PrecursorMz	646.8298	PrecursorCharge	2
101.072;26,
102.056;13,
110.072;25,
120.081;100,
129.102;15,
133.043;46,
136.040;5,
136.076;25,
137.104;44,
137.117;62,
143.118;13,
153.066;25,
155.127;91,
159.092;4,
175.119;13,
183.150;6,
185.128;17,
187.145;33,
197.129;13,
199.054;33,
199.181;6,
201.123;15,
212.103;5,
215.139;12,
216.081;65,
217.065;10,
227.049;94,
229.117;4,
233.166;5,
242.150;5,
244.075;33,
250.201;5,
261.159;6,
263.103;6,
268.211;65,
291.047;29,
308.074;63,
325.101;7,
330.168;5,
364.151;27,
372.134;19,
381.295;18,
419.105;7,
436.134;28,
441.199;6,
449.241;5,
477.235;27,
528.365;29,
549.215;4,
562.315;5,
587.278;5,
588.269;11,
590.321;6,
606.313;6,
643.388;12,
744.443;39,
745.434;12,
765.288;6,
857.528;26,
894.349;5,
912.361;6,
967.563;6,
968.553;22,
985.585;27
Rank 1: C(+57.02)M(+15.99)QLTDFILK(+8.01), almost certain
Molecular formula: C50[13C]6H93N11[15N]2O17S2; Calculated monoisotopic mass: 1291.6396 Da; Precursor mass error: +4.2 ppm; Intensity explained: 63%; Source protein: Large ribosomal subunit protein eL14 (RPL14, P50914); Location: 54-63; Neutral mass: 1291.645 Da
Peak labels:
101.072	immonium Q
120.081	immonium F
133.043	a1
137.117	y1-H2O
155.127	y1
187.145	int LT-CO
197.129	int LT-H2O
215.139	int LT
233.166	int FI-CO
242.150	int QL
244.075	b2-CH4SO
250.201	y2-H2O
261.159	int FI
263.103	int DF
268.211	y2
308.074	b2
330.168	int LTD
364.151	int TDF
372.134	b3-CH4SO
381.295	y3
419.105	b3-NH3
436.134	b3
477.235	int LTDF
528.365	y4
549.215	b4
643.388	y5
744.443	y6
765.288	b6
857.528	y7
894.349	b7-H2O
912.361	b7
967.563	y8-H2O
968.553	y8-NH3
985.585	y8

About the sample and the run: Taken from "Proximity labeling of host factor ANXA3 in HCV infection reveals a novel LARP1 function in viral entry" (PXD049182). The study looks for host proteins near annexin A3 (ANXA3) in hepatitis C virus-infected hepatoma cells, using BioID2 proximity labeling with SILAC quantification. ANXA3-BioID2 or BioID2-only cells, HCV-infected or uninfected, were biotin-labeled. Sample conditions: organism: Homo sapiens; hepatitis C virus; strain: Huh7.5; material: cell lysate streptavidin pull-down; extract: biotinylated proteins, streptavidin enrichment, in-gel trypsin digest. Enzyme used for proteolysis: trypsin. Run on Q Exactive, fragmented with HCD.